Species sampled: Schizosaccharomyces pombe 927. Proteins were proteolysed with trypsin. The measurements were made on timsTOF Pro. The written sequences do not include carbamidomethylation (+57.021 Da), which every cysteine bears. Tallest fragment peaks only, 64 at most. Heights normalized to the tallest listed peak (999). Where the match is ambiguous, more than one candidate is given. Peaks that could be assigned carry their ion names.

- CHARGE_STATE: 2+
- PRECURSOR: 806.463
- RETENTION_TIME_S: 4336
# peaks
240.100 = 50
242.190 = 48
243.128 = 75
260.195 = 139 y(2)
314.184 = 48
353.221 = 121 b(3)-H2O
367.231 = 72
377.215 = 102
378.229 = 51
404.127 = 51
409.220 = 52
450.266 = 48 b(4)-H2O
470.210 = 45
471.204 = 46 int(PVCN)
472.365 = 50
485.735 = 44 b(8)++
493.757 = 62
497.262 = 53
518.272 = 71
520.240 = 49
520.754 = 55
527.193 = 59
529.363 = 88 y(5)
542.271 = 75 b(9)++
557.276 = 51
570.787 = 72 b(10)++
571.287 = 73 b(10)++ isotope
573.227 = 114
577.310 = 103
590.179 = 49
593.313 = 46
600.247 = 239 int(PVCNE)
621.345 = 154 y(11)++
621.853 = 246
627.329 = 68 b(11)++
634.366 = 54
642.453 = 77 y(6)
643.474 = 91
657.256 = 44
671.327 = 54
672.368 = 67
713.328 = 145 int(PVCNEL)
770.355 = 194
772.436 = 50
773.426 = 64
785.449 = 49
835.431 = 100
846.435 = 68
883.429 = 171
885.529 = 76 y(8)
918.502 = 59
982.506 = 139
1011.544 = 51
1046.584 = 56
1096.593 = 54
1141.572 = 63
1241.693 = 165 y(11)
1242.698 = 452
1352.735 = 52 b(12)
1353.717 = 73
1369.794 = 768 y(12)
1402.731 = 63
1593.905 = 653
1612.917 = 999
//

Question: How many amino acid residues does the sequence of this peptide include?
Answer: Number of residues: 14.

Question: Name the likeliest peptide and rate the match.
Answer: ELKPVCNELGIVLK, probability 99%

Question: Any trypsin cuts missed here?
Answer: Missed cleavages: none.

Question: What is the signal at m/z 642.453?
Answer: The annotation at m/z 642.453 is y(6), which stands for the last 6 residues (LGIVLK), charge 1+.

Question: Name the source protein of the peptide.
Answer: Cytochrome c oxidase subunit 6, mitochondrial (cox6, Q9UTF6), residues 122 to 135.